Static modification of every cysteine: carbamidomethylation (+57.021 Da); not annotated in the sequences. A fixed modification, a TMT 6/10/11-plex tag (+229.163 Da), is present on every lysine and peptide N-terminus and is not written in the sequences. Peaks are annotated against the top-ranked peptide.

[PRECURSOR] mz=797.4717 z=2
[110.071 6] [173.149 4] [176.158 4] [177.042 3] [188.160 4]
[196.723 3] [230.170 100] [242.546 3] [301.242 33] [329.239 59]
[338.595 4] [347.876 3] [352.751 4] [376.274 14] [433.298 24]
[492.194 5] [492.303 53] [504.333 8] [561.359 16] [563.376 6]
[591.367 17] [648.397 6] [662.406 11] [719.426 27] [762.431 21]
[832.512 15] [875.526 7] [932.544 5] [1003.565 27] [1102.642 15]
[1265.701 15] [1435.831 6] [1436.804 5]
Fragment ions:
ion	m/z
y1	376.274
y2	433.298
y3	504.333
y4	561.359
y5	662.406
y6	719.426
y7	832.512
y9	1003.565
y10	1102.642
y11	1265.701
b1	329.239
b2	492.303
b3	591.367
b4	648.397
b5	762.431
b6	875.526
b7	932.544
a1	301.242
a3	563.376
whole tag	230.170
Peptide candidates: {"VYVGNLGTGAGK": "confident"}
Modifications: only the fixed ones; Chemical formula: C66[13C]8H122N16[15N]2O20; Precursor mass error: -0.2 ppm; Share of listed intensity explained: 90%; Bond coverage: 11 of 11; Source protein: Serine/arginine-rich splicing factor 7 (SRSF7, Q16629); Observed mass: 1592.929 Da; Stretches of unproven order: none

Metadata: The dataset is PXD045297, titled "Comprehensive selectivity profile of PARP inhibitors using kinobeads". The biological source of the sample is Homo sapiens. Recorded for this sample: material: lysate mix of HEK293, K-562, HepG2 cells and placenta; method: kinobeads pull-down, TMT labelled. The enzyme used for digestion was trypsin.